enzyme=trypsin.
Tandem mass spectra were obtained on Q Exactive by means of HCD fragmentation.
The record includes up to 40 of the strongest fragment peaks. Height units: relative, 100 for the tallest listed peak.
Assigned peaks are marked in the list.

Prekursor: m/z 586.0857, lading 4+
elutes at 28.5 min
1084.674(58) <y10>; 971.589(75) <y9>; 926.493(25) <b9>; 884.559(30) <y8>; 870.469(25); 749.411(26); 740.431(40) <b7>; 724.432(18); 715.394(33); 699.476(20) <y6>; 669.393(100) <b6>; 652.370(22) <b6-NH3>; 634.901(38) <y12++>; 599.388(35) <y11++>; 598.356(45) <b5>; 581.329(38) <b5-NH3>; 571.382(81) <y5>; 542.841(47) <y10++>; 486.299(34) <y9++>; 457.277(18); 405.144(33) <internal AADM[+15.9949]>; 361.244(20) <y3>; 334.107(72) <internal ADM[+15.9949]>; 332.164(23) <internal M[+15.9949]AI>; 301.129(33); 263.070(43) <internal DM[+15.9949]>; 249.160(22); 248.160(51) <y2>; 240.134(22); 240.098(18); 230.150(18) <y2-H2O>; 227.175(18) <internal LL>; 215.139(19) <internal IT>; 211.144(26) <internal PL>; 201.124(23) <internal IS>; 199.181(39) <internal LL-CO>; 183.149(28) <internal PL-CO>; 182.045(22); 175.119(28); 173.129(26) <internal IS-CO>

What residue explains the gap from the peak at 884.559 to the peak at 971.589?
With a residue mass of 87.032, serine (S) matches the gap of 87.030.

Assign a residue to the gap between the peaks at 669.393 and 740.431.
Taking the difference yields 71.038, in agreement with alanine (A), residue mass 71.037.

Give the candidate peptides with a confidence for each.
#1 KLLENAAADM[+15.9949]AIISGQKPLITK | 99%

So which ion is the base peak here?
Peak at m/z 669.393, assigned b6: the first 6 residues (KLLENA), charge 1+.